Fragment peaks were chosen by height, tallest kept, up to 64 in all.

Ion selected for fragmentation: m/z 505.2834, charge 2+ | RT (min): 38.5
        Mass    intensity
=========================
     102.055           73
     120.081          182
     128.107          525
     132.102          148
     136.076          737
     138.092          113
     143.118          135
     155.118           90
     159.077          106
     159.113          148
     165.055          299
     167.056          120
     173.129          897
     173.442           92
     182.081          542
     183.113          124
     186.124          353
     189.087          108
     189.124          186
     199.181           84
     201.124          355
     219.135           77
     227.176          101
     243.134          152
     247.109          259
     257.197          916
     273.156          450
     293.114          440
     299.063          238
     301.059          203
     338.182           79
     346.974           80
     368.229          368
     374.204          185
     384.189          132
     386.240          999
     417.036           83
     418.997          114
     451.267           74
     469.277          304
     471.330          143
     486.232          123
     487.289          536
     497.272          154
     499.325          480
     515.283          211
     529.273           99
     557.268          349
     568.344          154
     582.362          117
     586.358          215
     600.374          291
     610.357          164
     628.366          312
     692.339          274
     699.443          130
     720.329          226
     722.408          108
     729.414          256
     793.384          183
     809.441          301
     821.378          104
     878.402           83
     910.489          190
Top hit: VTSGKIIEY, 0.99
Modifications: none; Share of listed intensity explained: 37%; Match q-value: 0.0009; Protein match: Host cell factor 1 (HCFC1, P51610); Protein positions: 1915-1923; Organism: Homo sapiens; Residues the ladder does not order: G4-I6
Identified fragments:
imm E	102.055
imm Y	136.076
a2	173.129
y1	182.081
b2-H2O	183.113
b2	201.124
internal SGK	273.156
y2-H2O	293.114
internal TSGK	374.204
internal SGKI	386.240
b6-H2O	568.344
b6	586.358
b7	699.443
y6	722.408
y7	809.441
y8	910.489

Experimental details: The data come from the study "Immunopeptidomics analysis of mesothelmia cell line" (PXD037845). Sample: Homo sapiens. Enzyme: none (no digestion step). The instrument used was Orbitrap Fusion.